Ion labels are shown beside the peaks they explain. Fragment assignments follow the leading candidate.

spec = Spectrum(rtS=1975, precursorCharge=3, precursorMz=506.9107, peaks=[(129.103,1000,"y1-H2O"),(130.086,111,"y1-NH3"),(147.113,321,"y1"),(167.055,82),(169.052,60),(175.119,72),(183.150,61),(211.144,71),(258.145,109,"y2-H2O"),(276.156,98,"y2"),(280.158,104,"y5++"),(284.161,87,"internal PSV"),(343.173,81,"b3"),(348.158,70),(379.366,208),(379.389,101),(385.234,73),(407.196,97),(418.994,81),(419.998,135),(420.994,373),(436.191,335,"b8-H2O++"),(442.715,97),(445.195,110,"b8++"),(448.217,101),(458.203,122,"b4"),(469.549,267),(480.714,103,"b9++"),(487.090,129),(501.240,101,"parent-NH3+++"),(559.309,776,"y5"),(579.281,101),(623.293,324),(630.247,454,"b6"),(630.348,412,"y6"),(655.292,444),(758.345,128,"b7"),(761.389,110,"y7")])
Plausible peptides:
1. ADRDGDKMAPSVEK | 99%
Modified residues: none | Calculated monoisotopic mass: 1517.7144 Da | Precursor error: -2.7 ppm | Intensity explained: 61% | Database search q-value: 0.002 | Source protein: Cytoplasmic dynein 1 heavy chain 1 (DYNC1H1, Q14204) | Organism: Homo sapiens | Precursor neutral mass: 1517.710 Da | Order not fixed by the main ion series: A1-R3, G5-D6, P10-V12

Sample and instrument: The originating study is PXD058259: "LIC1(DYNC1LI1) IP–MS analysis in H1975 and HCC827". Organism of origin: Homo sapiens. The sample: strain: NCI-H1975; material: cell lysate immunoprecipitate; extract: anti-V5 immunoprecipitation, in-gel digest. Digestion: trypsin. Fragmented using HCD.